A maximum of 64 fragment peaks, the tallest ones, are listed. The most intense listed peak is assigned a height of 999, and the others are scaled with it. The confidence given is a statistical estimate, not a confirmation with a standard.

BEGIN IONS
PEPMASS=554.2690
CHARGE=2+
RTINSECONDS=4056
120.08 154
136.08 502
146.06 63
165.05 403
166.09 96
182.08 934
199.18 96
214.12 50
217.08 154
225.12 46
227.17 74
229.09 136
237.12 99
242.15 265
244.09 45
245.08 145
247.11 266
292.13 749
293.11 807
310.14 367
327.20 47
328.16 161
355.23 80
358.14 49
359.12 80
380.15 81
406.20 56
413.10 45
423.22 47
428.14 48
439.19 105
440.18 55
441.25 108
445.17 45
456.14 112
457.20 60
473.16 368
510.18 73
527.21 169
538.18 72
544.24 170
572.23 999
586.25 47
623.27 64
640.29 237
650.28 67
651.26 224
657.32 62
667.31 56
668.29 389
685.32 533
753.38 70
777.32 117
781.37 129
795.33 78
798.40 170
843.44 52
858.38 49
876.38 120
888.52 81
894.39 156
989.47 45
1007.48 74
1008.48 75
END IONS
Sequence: DENNVLIQY [confident]
Error: -0.9 ppm | Share of listed intensity explained: 71% | Backbone bonds with an ion: 7 of 8 | Species: Homo sapiens | Precursor neutral mass: 1106.523 Da
Peak assignments: 136.08 -> immonium Y | 182.08 -> y1 | 199.18 -> int LI-CO | 214.12 -> int NV | 217.08 -> a2 | 227.17 -> int LI | 229.09 -> int NN | 242.15 -> int IQ | 244.09 -> int EN | 245.08 -> b2 | 292.13 -> y2-H2O | 293.11 -> y2-NH3 | 310.14 -> y2 | 327.20 -> int NVL | 328.16 -> int NNV | 355.23 -> int LIQ | 358.14 -> int ENN | 359.12 -> b3 | 406.20 -> y3-NH3 | 423.22 -> y3 | 441.25 -> int NNVL | 445.17 -> a4 | 456.14 -> b4-NH3 | 457.20 -> int ENNV | 473.16 -> b4 | 544.24 -> a5 | 572.23 -> b5 | 657.32 -> a6 | 667.31 -> b6-H2O | 668.29 -> b6-NH3 | 685.32 -> b6 | 781.37 -> b7-NH3 | 798.40 -> b7

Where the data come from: Species: Homo sapiens. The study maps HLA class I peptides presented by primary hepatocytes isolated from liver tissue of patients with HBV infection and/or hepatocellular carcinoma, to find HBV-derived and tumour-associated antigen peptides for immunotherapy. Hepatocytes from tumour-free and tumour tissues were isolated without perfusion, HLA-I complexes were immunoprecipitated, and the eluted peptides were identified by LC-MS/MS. Conditions of this sample: extract: HLA-I bound peptides (immunoprecipitation). Undigested sample; no protease applied. Spectra were acquired by HCD fragmentation; the instrument was Orbitrap Fusion Lumos.